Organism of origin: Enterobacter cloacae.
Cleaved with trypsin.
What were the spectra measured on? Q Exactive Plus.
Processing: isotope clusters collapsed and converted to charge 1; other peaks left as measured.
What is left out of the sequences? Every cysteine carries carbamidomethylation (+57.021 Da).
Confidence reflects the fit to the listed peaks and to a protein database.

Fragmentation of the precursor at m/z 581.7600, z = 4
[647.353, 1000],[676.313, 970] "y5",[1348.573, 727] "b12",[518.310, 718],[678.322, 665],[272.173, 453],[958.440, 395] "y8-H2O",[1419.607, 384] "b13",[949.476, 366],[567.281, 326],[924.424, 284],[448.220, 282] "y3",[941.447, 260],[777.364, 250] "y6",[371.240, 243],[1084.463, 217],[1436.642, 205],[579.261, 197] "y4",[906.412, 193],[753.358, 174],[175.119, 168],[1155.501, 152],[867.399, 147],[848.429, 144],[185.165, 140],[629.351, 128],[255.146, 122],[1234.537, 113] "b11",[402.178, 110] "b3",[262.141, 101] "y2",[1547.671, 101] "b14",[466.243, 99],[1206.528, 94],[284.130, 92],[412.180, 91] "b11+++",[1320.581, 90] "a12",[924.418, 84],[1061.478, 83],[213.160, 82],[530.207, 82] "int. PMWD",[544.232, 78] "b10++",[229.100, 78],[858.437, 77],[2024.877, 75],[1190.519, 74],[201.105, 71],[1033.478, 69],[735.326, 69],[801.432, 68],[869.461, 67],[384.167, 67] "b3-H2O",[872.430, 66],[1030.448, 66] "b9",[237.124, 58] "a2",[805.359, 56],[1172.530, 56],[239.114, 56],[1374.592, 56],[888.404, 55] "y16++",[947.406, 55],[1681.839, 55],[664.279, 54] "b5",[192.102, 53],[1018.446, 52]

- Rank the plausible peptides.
  * YTHFDAGTHGFNAQTPMWDK (99%)

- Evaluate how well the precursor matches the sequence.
  The calculated m/z is 581.7602, so the error is -0.3 ppm.